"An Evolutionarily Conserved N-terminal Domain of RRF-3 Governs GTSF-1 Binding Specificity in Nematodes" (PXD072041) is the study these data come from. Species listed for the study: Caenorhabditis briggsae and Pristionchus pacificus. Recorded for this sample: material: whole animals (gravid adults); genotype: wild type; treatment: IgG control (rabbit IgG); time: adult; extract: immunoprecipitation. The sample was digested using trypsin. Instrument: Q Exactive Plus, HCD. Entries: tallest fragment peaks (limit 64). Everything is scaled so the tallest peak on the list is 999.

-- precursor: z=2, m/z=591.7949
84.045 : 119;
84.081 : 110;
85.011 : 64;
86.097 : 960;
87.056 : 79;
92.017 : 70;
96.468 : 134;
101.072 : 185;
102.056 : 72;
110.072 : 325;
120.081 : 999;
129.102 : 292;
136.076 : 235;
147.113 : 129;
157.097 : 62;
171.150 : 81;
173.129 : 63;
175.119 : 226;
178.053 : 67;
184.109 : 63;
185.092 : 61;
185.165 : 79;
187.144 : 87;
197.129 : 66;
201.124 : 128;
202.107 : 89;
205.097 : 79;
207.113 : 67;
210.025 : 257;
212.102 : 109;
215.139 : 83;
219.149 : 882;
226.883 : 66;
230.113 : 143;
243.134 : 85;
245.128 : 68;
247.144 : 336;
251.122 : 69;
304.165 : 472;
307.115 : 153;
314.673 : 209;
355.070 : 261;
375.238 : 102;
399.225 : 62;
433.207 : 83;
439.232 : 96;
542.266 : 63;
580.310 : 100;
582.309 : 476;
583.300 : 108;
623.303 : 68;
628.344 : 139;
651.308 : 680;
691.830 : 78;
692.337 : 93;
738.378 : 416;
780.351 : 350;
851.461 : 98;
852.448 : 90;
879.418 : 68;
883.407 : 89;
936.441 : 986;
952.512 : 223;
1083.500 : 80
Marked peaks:
m/z 175.119: y1
m/z 439.232: y3
m/z 651.308: y5
m/z 780.351: y6
m/z 879.418: y7
m/z 936.441: y8
m/z 1083.500: y9
m/z 247.144: b2
m/z 304.165: b3
m/z 219.149: a2
m/z 129.102: int(GV-CO)
m/z 157.097: int(GV)
m/z 205.097: int(FG)
m/z 433.207: int(FGVE)
m/z 84.045: immonium E-H2O
m/z 102.056: immonium E
m/z 120.081: immonium F
m/z 136.076: immonium Y
Call: VFGVEPDYTR
Posterior probability: 99%
Modified residues: none; Molecular formula: C54H79N13O17; Calculated mass: 1181.5717 Da; Bond coverage: 7 of 9; Protein match: Peptidase (WBGene00113059, A0A2A6B2K6); Location: 515-524; Organism: Pristionchus pacificus; Observed mass: 1181.575 Da; Order not shown by the fragments: P6-D7, Y8-T9
Likely co-fragmented peptide: QTTLSAYIER (2+, m/z 591.31): b2 230.113, y4 580.310, y6 738.378, y7 851.461, y8 952.512